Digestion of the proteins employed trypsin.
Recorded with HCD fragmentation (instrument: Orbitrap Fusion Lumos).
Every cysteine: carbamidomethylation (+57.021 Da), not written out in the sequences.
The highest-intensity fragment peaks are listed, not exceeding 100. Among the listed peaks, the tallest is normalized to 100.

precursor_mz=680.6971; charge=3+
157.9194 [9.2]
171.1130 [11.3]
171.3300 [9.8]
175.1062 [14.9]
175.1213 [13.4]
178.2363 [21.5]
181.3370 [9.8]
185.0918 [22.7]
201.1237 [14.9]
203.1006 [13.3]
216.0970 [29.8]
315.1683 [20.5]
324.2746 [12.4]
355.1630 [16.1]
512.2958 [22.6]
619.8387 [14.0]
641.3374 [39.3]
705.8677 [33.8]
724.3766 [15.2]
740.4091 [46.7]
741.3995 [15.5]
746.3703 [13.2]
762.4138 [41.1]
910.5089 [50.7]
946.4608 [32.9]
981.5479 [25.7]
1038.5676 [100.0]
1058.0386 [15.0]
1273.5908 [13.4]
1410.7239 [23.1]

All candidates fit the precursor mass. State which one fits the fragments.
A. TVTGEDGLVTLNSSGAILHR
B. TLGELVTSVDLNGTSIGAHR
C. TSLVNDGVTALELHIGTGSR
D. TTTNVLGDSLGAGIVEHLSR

(D)
Totals of matched b and y ions: 2 for A, 2 for B, 1 for C and 12 for D.

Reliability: secure
What each peak is:
int(LG): 171.1130
a2: 175.1062
y1: 175.1213
b2-H2O: 185.0918
int(SL): 201.1237
b2: 203.1006
int(TN): 216.0970
int(TNV): 315.1683
y4: 512.2958
y12^2: 619.8387
y5: 641.3374
y14^2: 705.8677
y6: 740.4091
y15^2: 762.4138
y8: 910.5089
y9: 981.5479
y10: 1038.5676
y14: 1410.7239